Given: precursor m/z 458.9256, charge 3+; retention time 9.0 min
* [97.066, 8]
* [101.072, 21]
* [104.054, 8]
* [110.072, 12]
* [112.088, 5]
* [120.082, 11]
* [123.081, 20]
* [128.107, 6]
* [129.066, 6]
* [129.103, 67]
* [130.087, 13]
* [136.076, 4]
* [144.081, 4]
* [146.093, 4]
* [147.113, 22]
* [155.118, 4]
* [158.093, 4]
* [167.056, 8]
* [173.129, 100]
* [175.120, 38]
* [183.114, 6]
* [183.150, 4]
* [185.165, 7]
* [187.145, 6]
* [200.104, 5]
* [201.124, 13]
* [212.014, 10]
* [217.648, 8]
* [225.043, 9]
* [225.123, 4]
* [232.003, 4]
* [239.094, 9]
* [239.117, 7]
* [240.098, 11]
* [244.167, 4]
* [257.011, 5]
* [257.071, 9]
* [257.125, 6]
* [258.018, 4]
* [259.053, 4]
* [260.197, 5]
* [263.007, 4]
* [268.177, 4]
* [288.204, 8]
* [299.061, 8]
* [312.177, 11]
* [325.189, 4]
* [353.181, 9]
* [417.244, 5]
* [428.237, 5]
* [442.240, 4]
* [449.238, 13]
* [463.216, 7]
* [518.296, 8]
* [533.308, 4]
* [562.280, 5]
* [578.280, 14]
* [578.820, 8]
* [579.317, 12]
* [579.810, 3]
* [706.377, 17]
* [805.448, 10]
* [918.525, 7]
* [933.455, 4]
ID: TVQQLVKEHHR (0.99)
Mods: none
Molecular formula: C59H99N21O17
Calculated monoisotopic mass: 1373.7528 Da
Intensity explained: 43%
Cleavages seen: 8 of 10
Protein's organism: Nitrospira moscoviensis
Neutral mass: 1373.755 Da
Residues whose order the peaks leave open: T1-V2
Assignments: Imm-Q (101.072); Imm-H (110.072); Imm-R-NH3 (112.088); y1-NH3 (158.093); a2 (173.129); y1 (175.120); b2-H2O (183.114); b2 (201.124); y3^2 (225.123); y2 (312.177); y3 (449.238); y4 (578.280); y9-H2O^2 (578.820); y9-NH3^2 (579.317); y5 (706.377); y6 (805.448); y7 (918.525)

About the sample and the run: Sample organism: Nitrospira moscoviensis. Experimental condition: strain: M-1; genome: NZ_CP011801.1; material: cells; medium: NOB mineral salts medium with nitrite; setting: membrane bioreactor, steady state; extract: membrane protein fraction (DDM solubilised). The digest was prepared with trypsin. The mass spectrometer used for acquisition was Q Exactive.